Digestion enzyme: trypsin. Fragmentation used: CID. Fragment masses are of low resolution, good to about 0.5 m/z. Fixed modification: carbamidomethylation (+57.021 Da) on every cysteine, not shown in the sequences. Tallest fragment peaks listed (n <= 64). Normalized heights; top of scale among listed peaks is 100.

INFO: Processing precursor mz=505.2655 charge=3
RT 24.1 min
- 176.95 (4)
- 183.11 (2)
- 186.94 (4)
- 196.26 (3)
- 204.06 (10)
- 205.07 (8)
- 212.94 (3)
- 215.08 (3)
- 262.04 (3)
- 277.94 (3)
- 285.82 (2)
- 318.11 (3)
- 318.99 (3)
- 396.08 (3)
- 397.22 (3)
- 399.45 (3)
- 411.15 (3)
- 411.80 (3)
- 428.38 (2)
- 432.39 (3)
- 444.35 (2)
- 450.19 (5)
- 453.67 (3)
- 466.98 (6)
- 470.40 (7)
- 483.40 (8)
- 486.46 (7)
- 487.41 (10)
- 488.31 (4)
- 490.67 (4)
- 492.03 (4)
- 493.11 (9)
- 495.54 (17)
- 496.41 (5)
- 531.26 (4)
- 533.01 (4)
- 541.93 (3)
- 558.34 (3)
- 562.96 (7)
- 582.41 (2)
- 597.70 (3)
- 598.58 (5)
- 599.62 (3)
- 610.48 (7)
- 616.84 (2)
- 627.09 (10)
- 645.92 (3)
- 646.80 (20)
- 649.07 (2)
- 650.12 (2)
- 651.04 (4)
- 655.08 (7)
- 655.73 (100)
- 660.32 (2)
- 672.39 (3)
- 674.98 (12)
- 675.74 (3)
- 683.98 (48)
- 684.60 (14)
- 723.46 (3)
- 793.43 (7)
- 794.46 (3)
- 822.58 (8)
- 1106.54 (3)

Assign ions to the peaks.
204.06: y2, 432.39: y4, 531.26: y5, 470.40: y9^2, 562.96: y11^2, 627.09: y13^2, 683.98: y15^2, 262.04: b3, 541.93: b12^2, 684.60: b15^2, 674.98: y15-H2O^2, 655.73: b14^2 or y14^2

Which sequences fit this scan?
FGGGANAGHTLVIDGK
P(correct): 99%

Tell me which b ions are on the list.
b3, b12 and b15.

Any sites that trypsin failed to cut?
Zero.